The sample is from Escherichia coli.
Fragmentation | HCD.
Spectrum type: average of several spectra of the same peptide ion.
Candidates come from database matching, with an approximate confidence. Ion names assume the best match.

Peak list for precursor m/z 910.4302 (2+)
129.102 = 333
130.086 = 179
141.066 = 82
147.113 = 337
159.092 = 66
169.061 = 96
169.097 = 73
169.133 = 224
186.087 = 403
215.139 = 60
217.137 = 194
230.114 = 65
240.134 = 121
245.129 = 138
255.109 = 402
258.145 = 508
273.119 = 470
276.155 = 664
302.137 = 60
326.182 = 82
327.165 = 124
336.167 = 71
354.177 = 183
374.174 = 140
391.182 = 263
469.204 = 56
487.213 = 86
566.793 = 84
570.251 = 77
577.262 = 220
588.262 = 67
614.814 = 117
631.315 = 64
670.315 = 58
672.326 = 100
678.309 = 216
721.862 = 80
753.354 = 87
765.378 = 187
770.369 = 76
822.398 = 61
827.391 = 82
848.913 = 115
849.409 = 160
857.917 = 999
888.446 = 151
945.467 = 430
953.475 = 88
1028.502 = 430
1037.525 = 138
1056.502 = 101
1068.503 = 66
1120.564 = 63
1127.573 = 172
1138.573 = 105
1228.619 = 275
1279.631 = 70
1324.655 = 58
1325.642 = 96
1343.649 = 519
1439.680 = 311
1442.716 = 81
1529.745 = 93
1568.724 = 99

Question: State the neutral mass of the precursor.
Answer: Evaluating 2 × (m/z − 1.00728) gives 1818.846 Da.

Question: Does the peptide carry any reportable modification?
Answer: Yes, specifically carbamidomethylation on M8.

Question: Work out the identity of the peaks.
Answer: 147.11 -> y1; 276.16 -> y2; 391.18 -> y3; 577.26 -> y4; 678.31 -> y5; 888.45 -> y7; 945.47 -> y8; 186.09 -> b2; 273.12 -> b3; 487.21 -> b5; 588.26 -> b6; 129.10 -> y1-18; 130.09 -> y1-17; 258.15 -> y2-18; 169.06 -> b2-17; 255.11 -> b3-18; 354.18 -> b4-18; 469.20 -> b5-18; 570.25 -> b6-18; 215.14 -> internal-LT; 302.14 -> internal-SVD; 159.09 -> imm(W)

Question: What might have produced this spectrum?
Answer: ANSVDTVM(cam)GPLTWDEK (high, 99%)

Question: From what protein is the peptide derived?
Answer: Leu/Ile/Val-binding protein (livJ, P0AD96), residues 329 to 344.